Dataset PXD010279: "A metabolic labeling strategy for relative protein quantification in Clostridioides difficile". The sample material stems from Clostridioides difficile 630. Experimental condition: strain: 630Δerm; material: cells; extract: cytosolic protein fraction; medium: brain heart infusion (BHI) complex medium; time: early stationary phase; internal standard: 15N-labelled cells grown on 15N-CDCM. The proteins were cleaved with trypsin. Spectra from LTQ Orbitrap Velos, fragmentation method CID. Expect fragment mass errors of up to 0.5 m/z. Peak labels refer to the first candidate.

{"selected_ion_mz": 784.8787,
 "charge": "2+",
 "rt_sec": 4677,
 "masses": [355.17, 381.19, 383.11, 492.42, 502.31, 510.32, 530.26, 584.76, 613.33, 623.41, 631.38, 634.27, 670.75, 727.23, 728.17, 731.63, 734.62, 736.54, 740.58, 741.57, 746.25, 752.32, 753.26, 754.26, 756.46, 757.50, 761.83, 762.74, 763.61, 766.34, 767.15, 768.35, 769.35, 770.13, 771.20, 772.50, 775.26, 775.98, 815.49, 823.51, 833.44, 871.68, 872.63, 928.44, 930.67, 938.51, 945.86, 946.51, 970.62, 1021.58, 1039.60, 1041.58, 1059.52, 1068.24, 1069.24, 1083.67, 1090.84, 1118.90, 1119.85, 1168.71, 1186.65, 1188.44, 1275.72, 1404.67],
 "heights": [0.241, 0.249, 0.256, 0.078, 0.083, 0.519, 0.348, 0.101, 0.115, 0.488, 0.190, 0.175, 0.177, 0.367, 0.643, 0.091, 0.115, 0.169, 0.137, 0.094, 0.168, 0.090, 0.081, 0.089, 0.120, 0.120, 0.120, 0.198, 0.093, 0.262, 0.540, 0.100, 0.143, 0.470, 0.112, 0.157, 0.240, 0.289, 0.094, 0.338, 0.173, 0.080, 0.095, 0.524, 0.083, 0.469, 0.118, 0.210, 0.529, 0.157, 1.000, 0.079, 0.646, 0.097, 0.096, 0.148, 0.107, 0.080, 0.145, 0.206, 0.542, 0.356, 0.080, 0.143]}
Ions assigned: {"y3 +SFK": 381.19, "y4 +E": 510.32, "y5 +I": 623.41, "y6 +I": 736.54, "y7 +S": 823.51, "y8 +D": 938.51, "y9 +T": 1039.60, "y10 +F": 1186.65, "b4": 383.11, "b5 +F": 530.26, "b6 +T": 631.38, "b7 +D": 746.25, "b8 +S": 833.44, "b9 +I": 946.51, "b10 +I": 1059.52, "b11 +E": 1188.44, "b12 +S": 1275.72, "y4-18": 492.42, "y9-18": 1021.58, "b6-18": 613.33, "b9-18": 928.44, "b10-18": 1041.58, "b13-18": 1404.67, "a4": 355.17, "a5": 502.31, "p-18^2": 775.98}
What it could be:
1. [Gln->pyro-Glu]-QGDVFTDSIIESFK (prob. 0.99)
Formula: C71H105N15O25 | Calculated mass: 1567.7406 Da | Precursor mass error: +1.4 ppm | Bonds covered: 9 of 13 | Organism: Clostridioides difficile